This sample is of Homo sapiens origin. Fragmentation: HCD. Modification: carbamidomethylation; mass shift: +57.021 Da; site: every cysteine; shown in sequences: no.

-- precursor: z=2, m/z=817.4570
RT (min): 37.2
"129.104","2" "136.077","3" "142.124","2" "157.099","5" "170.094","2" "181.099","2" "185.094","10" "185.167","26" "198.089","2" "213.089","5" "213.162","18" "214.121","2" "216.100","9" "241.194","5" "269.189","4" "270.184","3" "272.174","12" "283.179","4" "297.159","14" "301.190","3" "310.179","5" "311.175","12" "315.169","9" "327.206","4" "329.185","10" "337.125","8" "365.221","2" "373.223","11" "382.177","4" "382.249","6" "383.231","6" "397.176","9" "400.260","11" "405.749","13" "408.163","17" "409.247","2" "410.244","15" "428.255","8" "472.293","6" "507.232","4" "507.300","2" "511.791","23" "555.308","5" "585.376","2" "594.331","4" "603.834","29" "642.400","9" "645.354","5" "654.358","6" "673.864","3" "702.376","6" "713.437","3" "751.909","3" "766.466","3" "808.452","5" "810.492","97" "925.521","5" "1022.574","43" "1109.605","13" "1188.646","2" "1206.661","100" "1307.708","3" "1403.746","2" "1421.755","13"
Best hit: IVGGTPSPDPAGLVTPR
Chance of being right: 99%
Modifications: none | From protein: ATPase family gene 2 protein homolog B (AFG2B, Q9BVQ7) | Residues: 165-181 | Observed mass: 1632.899 Da
Annotated peaks: 129.104 [internal VG-CO], 157.099 [internal VG], 185.094 [internal PS], 185.167 [a2], 198.089 [internal GGT-H2O], 213.089 [internal PD], 213.162 [b2], 214.121 [internal VGG], 216.100 [internal GGT], 270.184 [b3], 272.174 [y2], 315.169 [internal VGGT], 327.206 [b4], 373.223 [y3], 397.176 [internal PSPD], 400.260 [a5], 405.749 [y8^2], 410.244 [b5-H2O], 428.255 [b5], 472.293 [y4], 507.300 [b6-H2O], 511.791 [y10^2], 555.308 [y11^2], 585.376 [y5], 594.331 [b7-H2O], 603.834 [y12^2], 642.400 [y6], 645.354 [y13-H2O^2], 654.358 [y13^2], 673.864 [y14-H2O^2], 702.376 [y15-H2O^2], 713.437 [y7], 751.909 [y16-H2O^2], 808.452 [p-H2O^2], 810.492 [y8], 925.521 [y9], 1022.574 [y10], 1109.605 [y11], 1188.646 [y12-H2O], 1206.661 [y12], 1307.708 [y13], 1403.746 [y15-H2O], 1421.755 [y15]